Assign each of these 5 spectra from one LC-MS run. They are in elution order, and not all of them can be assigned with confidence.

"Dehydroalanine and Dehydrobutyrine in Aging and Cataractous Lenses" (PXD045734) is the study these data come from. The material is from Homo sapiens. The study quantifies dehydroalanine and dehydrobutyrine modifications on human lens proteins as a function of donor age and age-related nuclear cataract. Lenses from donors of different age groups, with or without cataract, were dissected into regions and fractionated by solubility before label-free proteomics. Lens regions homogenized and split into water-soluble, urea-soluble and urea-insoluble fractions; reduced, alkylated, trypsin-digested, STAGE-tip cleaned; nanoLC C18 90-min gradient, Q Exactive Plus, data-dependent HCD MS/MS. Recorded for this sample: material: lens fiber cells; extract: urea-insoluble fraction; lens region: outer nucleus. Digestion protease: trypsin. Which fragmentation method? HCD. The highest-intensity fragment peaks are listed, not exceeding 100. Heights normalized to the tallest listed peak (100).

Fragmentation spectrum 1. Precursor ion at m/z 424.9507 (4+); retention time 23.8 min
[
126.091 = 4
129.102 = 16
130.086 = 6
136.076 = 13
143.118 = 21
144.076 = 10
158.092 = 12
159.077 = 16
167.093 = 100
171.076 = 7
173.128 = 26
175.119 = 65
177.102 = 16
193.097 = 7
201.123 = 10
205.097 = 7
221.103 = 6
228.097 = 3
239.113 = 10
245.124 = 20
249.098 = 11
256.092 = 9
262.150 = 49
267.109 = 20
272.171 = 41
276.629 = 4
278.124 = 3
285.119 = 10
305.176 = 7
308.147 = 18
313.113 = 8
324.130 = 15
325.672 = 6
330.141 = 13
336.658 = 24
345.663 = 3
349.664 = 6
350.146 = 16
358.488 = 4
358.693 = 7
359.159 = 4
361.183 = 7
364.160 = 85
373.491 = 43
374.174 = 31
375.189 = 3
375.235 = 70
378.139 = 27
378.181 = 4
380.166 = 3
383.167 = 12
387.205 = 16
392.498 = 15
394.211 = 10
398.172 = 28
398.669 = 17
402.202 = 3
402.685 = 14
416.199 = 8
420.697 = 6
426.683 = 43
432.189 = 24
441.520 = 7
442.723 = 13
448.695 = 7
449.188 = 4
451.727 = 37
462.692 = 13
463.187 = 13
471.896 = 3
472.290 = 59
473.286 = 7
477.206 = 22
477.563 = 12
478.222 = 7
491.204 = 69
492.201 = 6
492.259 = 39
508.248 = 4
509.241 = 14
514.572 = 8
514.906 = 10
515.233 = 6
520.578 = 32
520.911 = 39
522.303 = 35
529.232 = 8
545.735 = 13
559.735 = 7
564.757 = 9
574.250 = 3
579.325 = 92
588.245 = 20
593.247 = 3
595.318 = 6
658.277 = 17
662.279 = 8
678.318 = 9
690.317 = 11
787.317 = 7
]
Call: HEERQDEH(cam)GFISR [weak, 55%]; HEERQDE(cam)HGFISR [very weak, 15%]; none of these [very weak, 30%]
Assignments (best match): 175.119 y1, 262.150 y2, 375.235 y3, 522.303 y4, 579.325 y5, 387.205 y6(2+), 451.727 y7(2+), 509.241 y8(2+), 477.563 y11(3+), 520.578 y12(3+), 267.109 b2, 276.629 b4(2+), 398.172 b6(2+), 462.692 b7(2+), 559.735 b8(2+), 373.491 b8(3+), 588.245 b9(2+), 392.498 b9(3+), 441.520 b10(3+), 158.092 y1-NH3, 245.124 y2-NH3, 442.723 y7-H2O(2+), 564.757 y9-NH3(2+), 249.098 b2-H2O, 378.139 b3-H2O, 239.113 a2, 420.697 p-NH3(4+), 529.232 internal-ERQD, 520.911 y12(3+) iso1

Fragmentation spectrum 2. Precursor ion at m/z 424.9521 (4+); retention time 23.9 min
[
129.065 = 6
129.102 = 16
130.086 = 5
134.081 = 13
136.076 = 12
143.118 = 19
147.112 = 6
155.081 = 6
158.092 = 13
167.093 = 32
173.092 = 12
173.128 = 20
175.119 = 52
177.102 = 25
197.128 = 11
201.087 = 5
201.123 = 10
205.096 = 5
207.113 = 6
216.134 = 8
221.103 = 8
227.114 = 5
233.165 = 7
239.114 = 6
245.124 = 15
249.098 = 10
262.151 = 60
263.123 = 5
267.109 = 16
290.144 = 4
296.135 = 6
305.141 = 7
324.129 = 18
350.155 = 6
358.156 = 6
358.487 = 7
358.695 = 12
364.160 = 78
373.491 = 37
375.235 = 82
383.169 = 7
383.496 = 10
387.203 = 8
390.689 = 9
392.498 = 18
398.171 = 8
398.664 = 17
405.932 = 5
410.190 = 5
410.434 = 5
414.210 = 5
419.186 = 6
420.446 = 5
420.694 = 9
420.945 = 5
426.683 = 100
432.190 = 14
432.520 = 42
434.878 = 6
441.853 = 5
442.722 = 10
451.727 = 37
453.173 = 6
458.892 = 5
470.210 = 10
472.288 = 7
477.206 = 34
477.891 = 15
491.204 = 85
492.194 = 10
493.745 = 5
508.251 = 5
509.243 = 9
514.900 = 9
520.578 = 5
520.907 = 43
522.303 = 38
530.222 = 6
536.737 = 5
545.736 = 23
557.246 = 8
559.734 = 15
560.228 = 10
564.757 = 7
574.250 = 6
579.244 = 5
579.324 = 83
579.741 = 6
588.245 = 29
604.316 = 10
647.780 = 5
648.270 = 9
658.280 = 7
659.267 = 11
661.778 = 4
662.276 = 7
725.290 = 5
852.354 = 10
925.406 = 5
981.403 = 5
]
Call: (cam)-HEERQDEHGFISR [very weak, 30%]; H(cam)EERQDEHGFISR [very weak, 20%]; HEE(cam)RQDEHGFISR [very weak, 15%]; HE(cam)ERQDEHGFISR [very weak, 10%]; none of these [very weak, 25%]
Assignments (best match): 175.119 y1, 262.151 y2, 375.235 y3, 522.303 y4, 579.324 y5, 358.695 y6(2+), 324.129 b2, 453.173 b3, 305.141 b4(2+), 852.354 b6, 426.683 b6(2+), 981.403 b7, 491.204 b7(2+), 559.734 b8(2+), 373.491 b8(3+), 588.245 b9(2+), 392.498 b9(3+), 661.778 b10(2+), 158.092 y1-NH3, 245.124 y2-NH3, 414.210 y7-H2O(2+), 579.244 b9-H2O(2+), 167.093 a1, 296.135 a2, 420.446 p-H2O(4+), 420.694 p-NH3(4+), 173.128 internal-IS-CO, 177.102 internal-GF-CO, 201.123 internal-IS, 205.096 internal-GF, 239.114 internal-EH-CO, 249.098 internal-EH-H2O, 267.109 internal-EH, 420.945 p-NH3(4+) iso1, 579.741 b9-H2O(2+) iso1

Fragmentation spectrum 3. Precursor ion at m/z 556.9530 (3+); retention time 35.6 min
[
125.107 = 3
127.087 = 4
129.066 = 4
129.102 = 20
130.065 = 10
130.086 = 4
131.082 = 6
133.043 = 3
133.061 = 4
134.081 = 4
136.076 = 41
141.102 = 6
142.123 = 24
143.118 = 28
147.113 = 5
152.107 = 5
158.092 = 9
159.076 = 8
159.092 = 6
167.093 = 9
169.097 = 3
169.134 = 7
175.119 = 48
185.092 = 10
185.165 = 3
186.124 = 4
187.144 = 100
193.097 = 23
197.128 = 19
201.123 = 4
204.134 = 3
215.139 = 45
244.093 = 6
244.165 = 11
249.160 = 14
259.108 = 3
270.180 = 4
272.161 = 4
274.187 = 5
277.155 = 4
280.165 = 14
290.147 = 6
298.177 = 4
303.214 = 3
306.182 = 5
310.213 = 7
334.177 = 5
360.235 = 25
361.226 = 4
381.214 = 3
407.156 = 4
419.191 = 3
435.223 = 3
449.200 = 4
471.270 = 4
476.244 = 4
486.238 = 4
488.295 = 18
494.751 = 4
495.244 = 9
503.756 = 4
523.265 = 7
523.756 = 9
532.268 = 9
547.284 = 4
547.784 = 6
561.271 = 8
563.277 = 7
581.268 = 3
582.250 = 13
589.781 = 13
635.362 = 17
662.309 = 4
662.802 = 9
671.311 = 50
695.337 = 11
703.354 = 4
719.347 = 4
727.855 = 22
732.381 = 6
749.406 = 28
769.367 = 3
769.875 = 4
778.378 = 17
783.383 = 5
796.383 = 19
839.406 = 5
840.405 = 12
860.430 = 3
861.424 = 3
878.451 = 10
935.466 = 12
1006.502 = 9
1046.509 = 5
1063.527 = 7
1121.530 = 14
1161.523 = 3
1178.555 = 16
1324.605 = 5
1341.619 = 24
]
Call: ITIYDQE(cam)NFQGKR [weak, 45%]; ITIYD(cam)QENFQGKR [very weak, 20%]; none of these [very weak, 35%]
Assignments (best match): 175.119 y1, 303.214 y2, 360.235 y3, 488.295 y4, 635.362 y5, 749.406 y6, 935.466 y7, 1063.527 y8, 532.268 y8(2+), 1178.555 y9, 589.781 y9(2+), 1341.619 y10, 671.311 y10(2+), 727.855 y11(2+), 778.378 y12(2+), 215.139 b2, 158.092 y1-NH3, 471.270 y4-NH3, 732.381 y6-NH3, 1046.509 y8-NH3, 523.265 y8-H2O(2+), 523.756 y8-NH3(2+), 1161.523 y9-NH3, 581.268 y9-NH3(2+), 662.309 y10-H2O(2+), 662.802 y10-NH3(2+), 719.347 y11-NH3(2+), 769.367 y12-H2O(2+), 197.128 b2-H2O, 310.213 b3-H2O, 187.144 a2, 186.124 internal-GK, 244.093 internal-DQ, 249.160 internal-IY-CO, 277.155 internal-IY, 407.156 internal-YDQ, 136.076 Y immonium, 769.875 y12-H2O(2+) iso1

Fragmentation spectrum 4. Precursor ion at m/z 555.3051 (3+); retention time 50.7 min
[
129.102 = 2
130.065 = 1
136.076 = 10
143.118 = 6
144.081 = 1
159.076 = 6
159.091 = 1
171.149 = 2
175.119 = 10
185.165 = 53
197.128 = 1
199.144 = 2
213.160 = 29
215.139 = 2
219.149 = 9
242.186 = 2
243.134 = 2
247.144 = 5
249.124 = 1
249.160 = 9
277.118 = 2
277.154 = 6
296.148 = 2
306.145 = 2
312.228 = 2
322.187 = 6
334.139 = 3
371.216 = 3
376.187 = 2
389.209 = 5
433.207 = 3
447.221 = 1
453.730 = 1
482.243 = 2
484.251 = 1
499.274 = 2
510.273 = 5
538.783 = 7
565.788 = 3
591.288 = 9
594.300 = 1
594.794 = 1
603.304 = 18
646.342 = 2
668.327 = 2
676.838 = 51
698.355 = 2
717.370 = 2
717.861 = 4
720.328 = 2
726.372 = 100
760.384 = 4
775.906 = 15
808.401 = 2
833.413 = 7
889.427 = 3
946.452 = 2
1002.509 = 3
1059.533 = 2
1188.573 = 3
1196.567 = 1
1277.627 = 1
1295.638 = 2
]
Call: LVVFE(cam)LENFQGRR [weak, 50%]; LVVFELE(cam)NFQGRR [very weak, 25%]; none of these [very weak, 25%]
Assignments (best match): 175.119 y1, 389.209 y6(2+), 453.730 y7(2+), 510.273 y8(2+), 603.304 y9(2+), 676.838 y10(2+), 726.372 y11(2+), 775.906 y12(2+), 213.160 b2, 312.228 b3, 371.216 y3-NH3, 499.274 y4-NH3, 646.342 y5-NH3, 760.384 y6-NH3, 889.427 y7-NH3, 1002.509 y8-NH3, 1188.573 y9-NH3, 594.300 y9-H2O(2+), 594.794 y9-NH3(2+), 668.327 y10-NH3(2+), 717.370 y11-H2O(2+), 717.861 y11-NH3(2+), 185.165 a2, 171.149 internal-VV-CO, 199.144 internal-VV, 215.139 internal-LE-CO, 219.149 internal-VF-CO, 243.134 internal-LE, 247.144 internal-VF, 306.145 internal-FE(cam)-CO, 334.139 internal-FE(cam), 433.207 internal-VFE(cam), 447.221 internal-FE(cam)L

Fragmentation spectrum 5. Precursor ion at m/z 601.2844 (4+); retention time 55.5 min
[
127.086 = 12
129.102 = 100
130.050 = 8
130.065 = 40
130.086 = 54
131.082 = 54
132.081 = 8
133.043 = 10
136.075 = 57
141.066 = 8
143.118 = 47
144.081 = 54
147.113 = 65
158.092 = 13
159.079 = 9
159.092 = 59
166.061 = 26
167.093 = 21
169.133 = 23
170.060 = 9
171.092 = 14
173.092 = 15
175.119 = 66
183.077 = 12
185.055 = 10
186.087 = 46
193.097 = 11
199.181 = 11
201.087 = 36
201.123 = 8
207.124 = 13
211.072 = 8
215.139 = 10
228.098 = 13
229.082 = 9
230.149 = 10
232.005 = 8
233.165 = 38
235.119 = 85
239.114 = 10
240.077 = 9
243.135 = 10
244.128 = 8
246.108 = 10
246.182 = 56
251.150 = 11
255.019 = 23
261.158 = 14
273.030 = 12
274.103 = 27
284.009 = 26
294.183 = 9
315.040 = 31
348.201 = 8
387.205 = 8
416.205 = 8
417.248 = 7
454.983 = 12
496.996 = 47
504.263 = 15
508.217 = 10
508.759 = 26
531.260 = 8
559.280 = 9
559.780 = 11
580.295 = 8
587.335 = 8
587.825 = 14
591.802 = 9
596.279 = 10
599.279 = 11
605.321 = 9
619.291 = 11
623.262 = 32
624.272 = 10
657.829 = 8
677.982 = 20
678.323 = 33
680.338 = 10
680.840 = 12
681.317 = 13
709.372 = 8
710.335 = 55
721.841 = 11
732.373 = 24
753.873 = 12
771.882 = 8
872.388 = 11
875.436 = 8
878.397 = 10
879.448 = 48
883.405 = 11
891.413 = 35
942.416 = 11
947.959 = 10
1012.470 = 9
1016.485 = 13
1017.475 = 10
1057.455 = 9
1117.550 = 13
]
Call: (cam)-TDPHLC(cam)DFLETHFLDEEVK [strong, 85%]; none of these [very weak, 15%]
Modifications: carbamidomethylation on the N-terminus and carbamidomethylation on C6; Molecular formula: C106H156N26O36S; Calculated mass: 2401.0896 Da; Error: +7.8 ppm; Taxon: Homo sapiens
Assignments: 147.113 y1, 246.182 y2, 504.263 y4, 619.291 y5, 732.373 y6, 879.448 y7, 1016.485 y8, 508.759 y8(2+), 1117.550 y9, 559.280 y9(2+), 416.205 y10(3+), 680.338 y11(2+), 753.873 y12(2+), 891.413 y14(2+), 947.959 y15(2+), 677.982 y16(3+), 710.335 y17(3+), 159.079 b1, 274.103 b2, 508.217 b4, 129.102 y1-H2O, 130.086 y1-NH3, 883.405 b14-H2O(2+), 131.082 a1, 246.108 a2, 348.201 internal-PHL, 623.262 internal-PHLC(cam)D, 133.043 C(cam) immonium, 559.780 y9(2+) iso1, 680.840 y11(2+) iso1